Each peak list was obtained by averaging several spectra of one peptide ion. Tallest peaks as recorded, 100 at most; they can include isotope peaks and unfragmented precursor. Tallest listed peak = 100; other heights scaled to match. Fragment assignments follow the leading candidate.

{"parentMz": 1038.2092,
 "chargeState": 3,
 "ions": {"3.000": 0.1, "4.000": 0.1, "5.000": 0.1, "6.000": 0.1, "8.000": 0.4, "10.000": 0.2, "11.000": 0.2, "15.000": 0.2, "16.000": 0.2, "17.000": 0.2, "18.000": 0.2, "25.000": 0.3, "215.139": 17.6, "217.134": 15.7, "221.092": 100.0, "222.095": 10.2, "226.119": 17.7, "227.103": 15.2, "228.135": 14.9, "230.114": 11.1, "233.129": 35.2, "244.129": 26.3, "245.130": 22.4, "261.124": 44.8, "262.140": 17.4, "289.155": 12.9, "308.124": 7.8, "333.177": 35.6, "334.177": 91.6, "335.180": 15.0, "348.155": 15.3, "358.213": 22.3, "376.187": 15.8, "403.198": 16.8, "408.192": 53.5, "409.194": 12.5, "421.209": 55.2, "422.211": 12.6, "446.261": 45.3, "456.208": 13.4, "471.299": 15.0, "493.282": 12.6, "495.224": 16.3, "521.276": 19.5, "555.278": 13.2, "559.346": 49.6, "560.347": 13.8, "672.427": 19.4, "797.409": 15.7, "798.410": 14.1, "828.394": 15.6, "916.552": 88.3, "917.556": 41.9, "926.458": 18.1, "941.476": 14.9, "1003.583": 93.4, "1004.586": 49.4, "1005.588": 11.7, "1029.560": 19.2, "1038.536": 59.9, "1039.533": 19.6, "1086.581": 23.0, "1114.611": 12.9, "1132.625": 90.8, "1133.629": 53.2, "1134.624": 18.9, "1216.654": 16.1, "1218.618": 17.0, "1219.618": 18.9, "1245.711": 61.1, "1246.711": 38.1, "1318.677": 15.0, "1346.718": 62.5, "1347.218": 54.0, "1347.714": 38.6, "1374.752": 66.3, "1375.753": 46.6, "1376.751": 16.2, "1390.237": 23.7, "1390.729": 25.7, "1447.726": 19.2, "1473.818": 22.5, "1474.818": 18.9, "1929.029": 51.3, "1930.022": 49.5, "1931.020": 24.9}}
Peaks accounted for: y2 +DK 262.140, y3 +A 333.177, y4 +L 446.261, y5 +L 559.346, y6 +I 672.427, y8 +PF 916.552, y9 +S 1003.583, y10 +E 1132.625, y11 +L 1245.711, y12 +E 1374.752, y13 +V 1473.818, y18 1929.029, y20 2+ +N[Deamidated]K 1086.581, y22 2+ +FI 1216.654, y24 2+ +PY 1346.718, y25 2+ +S 1390.237, b2 +GY 221.092, b3 +L 334.177, b4 +S 421.209, b7 +PYF 828.394, b8 +I 941.476, y2-H2O 244.129, y10-H2O 1114.611, b4-H2O 403.198, int. PF-CO 217.134, int. PE 227.103, int. GAV 228.135, int. TGA 230.114, int. PY-CO 233.129, int. PF 245.130, int. PY 261.124, int. SPY 348.155, int. PFI 358.213, int. FIN[Deamidated] 376.187, int. PYF 408.192, int. PETGA 456.208, int. PFIL 471.299, int. SPYF 495.224, int. PYFI 521.276, int. PETGAV 555.278, b2 isotope 222.095, b3 isotope 335.180, int. PYF isotope 409.194, b4 isotope 422.211, y5 isotope 560.347, y8 isotope 917.556, y9 isotope 1004.586, y9 2nd isotope 1005.588, y10 isotope 1133.629, y10 2nd isotope 1134.624, y11 isotope 1246.711, y24 2+ isotope 1347.218, y24 2+ 2nd isotope 1347.714, y12 isotope 1375.753, y12 2nd isotope 1376.751, y25 2+ isotope 1390.729, y13 isotope 1474.818, y18 isotope 1930.022, y18 2nd isotope 1931.020
Likeliest peptide: GYLSPYFIN[Deamidated]KPETGAVELESPFILLADK
ID confidence: almost certain
Elemental formula: C147H222N30O44
Theoretical neutral mass: 3111.6056 Da
Intensity explained: 87%
Backbone bonds with an ion: 18 of 27
Source protein: Chaperonin GroEL (groEL, P0A6F5)
Residues: 198-225
Taxon: Escherichia coli
Residues the ladder does not order: G1-Y2, P5-Y6, N9-K10, P11-A15, P21-F22, D27-K28

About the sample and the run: The analysed material came from Escherichia coli. Ions fragmented via HCD.